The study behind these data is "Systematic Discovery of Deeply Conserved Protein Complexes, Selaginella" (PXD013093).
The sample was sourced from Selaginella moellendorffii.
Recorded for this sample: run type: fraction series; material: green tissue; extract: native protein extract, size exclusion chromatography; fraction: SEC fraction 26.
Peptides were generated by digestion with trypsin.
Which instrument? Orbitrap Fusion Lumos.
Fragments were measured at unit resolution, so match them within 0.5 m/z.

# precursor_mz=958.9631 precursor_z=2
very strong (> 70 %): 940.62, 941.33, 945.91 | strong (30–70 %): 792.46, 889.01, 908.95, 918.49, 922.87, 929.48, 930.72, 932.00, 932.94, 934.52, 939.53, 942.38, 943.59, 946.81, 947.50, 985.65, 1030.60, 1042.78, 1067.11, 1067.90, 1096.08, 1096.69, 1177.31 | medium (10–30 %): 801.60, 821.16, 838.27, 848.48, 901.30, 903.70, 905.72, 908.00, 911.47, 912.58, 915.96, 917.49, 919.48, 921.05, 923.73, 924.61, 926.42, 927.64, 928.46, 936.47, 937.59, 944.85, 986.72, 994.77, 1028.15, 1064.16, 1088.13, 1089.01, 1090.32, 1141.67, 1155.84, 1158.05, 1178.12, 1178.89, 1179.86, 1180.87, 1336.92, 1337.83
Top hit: LYDAGNQLIQAMGEEHK 90%
PTMs: none | Molecular formula: C82H129N23O28S | Calculated mass: 1915.9098 Da | Share of listed intensity explained: 3% | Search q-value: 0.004 | Measured neutral mass: 1915.912 Da
Fragment annotation:
929.48  y(8)
821.16  y(15)(2+)